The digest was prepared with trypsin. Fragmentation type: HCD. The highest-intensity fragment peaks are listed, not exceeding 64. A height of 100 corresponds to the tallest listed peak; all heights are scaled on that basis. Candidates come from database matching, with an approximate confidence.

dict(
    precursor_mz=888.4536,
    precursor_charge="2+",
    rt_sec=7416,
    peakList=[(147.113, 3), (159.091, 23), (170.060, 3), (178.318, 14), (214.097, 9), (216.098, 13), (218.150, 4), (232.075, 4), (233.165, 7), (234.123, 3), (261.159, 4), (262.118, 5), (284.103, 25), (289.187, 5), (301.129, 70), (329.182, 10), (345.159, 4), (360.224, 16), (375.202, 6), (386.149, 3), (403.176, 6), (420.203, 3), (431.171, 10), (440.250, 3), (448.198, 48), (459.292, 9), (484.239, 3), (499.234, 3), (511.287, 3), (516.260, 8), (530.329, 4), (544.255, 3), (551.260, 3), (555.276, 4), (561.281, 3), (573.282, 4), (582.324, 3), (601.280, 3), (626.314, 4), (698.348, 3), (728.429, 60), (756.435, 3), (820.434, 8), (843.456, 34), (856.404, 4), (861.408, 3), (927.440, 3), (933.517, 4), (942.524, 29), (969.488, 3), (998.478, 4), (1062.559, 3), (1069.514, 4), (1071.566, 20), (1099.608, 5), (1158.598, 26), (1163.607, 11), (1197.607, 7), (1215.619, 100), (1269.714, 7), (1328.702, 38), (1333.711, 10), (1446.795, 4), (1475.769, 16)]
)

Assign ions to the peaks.
147.113	y1
218.150	y2
289.187	y3
360.224	y4
459.292	y5
530.329	y6
728.429	y8
843.456	y9
942.524	y10
1071.566	y11
1158.598	y12
1215.619	y13
1328.702	y14
1475.769	y15
301.129	b2
448.198	b3
561.281	b4
1197.607	y13-H2O
284.103	b2-NH3
431.171	b3-NH3
544.255	b4-NH3
601.280	b5-NH3
420.203	a3
233.165	internal FL-CO
234.123	internal NF-CO
261.159	internal FL
262.118	internal NF
375.202	internal NFL
440.250	internal PTAVA
511.287	internal PTAVAA
159.091	imm(W)

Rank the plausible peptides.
{"WNFLGSEVDPTAVAAAK": "secure"}

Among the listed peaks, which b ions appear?
b2, b3 and b4.